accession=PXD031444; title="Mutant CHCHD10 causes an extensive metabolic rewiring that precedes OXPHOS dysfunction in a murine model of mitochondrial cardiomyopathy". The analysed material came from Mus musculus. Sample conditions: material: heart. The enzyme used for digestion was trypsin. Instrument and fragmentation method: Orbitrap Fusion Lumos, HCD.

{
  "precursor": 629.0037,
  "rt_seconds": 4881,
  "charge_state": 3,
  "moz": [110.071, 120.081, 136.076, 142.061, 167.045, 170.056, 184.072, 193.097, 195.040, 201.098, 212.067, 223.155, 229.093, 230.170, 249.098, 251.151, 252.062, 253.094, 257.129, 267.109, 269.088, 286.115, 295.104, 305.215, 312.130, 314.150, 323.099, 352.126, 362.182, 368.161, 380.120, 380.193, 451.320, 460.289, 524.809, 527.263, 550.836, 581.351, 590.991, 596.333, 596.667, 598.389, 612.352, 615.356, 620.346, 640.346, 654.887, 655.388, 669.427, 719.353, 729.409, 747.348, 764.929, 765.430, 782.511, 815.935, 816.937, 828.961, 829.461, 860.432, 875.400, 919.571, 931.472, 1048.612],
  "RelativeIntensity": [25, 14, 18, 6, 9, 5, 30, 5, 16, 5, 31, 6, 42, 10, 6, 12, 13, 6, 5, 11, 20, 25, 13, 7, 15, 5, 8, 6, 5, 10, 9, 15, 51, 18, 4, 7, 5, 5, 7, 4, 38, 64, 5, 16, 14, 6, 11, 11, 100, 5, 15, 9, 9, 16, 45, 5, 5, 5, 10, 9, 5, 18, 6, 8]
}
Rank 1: NNGAGYFLEHLAFK[TMTpro]
Est. probability: 0.99
Elemental formula: C82[13C]7H130N20[15N]2O23
Calculated monoisotopic mass: 1883.9855 Da
Error: +2.0 ppm
Matched intensity: 66%
Bonds covered: 12 of 13
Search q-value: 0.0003
Protein: Cytochrome b-c1 complex subunit 1, mitochondrial (Uqcrc1, Q9CZ13)
Residues the ladder does not order: G5-Y6
Labelled peaks:
451.320  y1+
598.389  y2+
669.427  y3+
782.511  y4+
919.571  y5+
460.289  y5++
1048.612  y6+
524.809  y6++
581.351  y7++
654.887  y8++
764.929  y10++
828.961  y12++
590.991  y13+++
229.093  b2+
286.115  b3+
212.067  b2-NH3+
269.088  b3-NH3+
201.098  a2+
223.155  internal HL-CO
249.098  internal EH-H2O
251.151  internal HL
267.109  internal EH
362.182  internal LEH-H2O
368.161  internal GYF
380.193  internal LEH
527.263  internal FLEH
110.071  H immonium
120.081  F immonium
136.076  Y immonium
305.215  intact tag
655.388  y8++ isotope
765.430  y10++ isotope